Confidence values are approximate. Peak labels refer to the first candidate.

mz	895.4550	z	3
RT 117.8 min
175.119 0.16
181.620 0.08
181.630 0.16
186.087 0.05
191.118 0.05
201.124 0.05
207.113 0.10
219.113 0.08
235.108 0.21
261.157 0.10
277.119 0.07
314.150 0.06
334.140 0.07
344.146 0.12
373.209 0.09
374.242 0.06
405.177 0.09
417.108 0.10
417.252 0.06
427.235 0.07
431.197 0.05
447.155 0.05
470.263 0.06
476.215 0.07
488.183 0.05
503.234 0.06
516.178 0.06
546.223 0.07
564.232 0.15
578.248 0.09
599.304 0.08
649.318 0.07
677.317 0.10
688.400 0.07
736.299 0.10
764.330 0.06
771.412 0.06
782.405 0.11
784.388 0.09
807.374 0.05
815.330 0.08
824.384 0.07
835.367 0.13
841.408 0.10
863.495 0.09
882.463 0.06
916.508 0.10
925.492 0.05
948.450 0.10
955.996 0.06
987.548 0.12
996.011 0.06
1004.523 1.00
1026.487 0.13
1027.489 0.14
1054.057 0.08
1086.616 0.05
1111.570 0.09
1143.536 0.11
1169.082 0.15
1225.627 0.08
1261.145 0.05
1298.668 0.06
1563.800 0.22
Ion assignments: {"internal SI": 201.124, "a2": 207.113, "b2": 235.108, "y2": 261.157, "internal IDD": 344.146, "y3": 374.242, "b5": 578.248, "a6": 649.318, "b6": 677.317, "y6": 688.400, "y15++": 782.405, "y17++": 882.463, "y8": 916.508, "y18++": 955.996, "y9": 987.548, "y19-NH3++": 996.011, "y19++": 1004.523, "y20++": 1054.057, "y10": 1086.616, "y21++": 1111.570, "y22++": 1169.082, "y23++": 1225.627, "y24++": 1261.145, "y15": 1563.800}
Shortlist:
  YAIDDVPFSIPAASEVADLSNIINK with a sodium ion in place of a proton (+21.982 Da); the site is not settled	90%
Protein: Ribosome biogenesis protein WDR12 (Wdr12, G3GYV4)
Protein positions: 15-39
Taxon: Cricetulus griseus
Neutral mass: 2683.343 Da

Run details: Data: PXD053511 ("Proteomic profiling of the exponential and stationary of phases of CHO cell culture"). The sample originates from Cricetulus griseus. Proteolysis was carried out with trypsin. Spectra from Orbitrap Eclipse, fragmentation method HCD.